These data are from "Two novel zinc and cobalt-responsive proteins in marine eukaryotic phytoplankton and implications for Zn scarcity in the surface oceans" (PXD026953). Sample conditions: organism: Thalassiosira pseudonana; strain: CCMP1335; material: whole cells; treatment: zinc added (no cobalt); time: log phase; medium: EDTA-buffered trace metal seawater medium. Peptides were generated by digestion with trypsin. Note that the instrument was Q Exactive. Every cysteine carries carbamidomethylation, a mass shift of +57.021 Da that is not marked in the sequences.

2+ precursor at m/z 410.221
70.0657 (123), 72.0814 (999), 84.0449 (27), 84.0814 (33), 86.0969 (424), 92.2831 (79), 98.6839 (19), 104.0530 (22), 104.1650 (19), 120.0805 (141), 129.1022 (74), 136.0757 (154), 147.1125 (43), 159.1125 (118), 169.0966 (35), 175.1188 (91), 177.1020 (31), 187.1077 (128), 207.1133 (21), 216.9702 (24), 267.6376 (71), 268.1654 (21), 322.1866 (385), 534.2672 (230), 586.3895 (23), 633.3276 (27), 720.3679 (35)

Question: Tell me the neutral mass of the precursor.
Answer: Neutral mass = 2 × (m/z − 1.00728) = 818.427 Da.

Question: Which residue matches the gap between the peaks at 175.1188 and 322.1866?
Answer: That is a gap of 147.0678, so it matches phenylalanine (F) (residue mass 147.0684).

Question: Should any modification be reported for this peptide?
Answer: No, there is none to report.

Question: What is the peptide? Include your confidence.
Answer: VSVPDFR
Conf.: 0.99

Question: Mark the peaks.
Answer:
* 70.07 = immonium P
* 72.08 = immonium V
* 120.08 = immonium F
* 159.11 = a2
* 169.10 = b2-H2O
* 175.12 = y1
* 187.11 = b2
* 267.64 = y4++
* 268.17 = b3-H2O
* 322.19 = y2
* 534.27 = y4
* 720.37 = y6